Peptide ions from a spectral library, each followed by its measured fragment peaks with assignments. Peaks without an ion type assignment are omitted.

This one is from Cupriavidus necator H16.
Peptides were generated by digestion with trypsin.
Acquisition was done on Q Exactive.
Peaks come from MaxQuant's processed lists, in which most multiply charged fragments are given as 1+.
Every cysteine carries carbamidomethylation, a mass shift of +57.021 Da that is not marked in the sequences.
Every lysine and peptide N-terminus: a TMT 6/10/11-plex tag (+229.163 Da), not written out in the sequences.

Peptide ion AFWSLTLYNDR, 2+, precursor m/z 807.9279
ion 112.088: 9 (R-NH3 immonium), ion 120.082: 23 (F immonium), ion 136.077: 29 (Y immonium), ion 158.093: 9 (y1-NH3), ion 159.093: 14 (W immonium), ion 175.120: 70 (y1), ion 197.130: 7 (int LT-H2O), ion 201.124: 8 (int SL)
ion 215.140: 4 (int LT), ion 230.171: 90 (whole tag), ion 273.120: 7 (y2-NH3), ion 273.214: 24 (a1), ion 301.209: 37 (b1), ion 387.165: 8 (y3-NH3), ion 420.283: 9 (a2), ion 448.278: 24 (b2)
ion 606.364: 9 (a3), ion 634.359: 13 (b3), ion 703.377: 4 (b4-H2O), ion 721.391: 22 (b4), ion 781.389: 6 (y6), ion 834.473: 12 (b5), ion 917.511: 11 (b6-H2O), ion 935.524: 17 (b6)
ion 981.501: 15 (y8), ion 1167.582: 15 (y9), ion 1314.651: 17 (y10), ion 1614.853: 100 (precursor)
Probability correct: 99%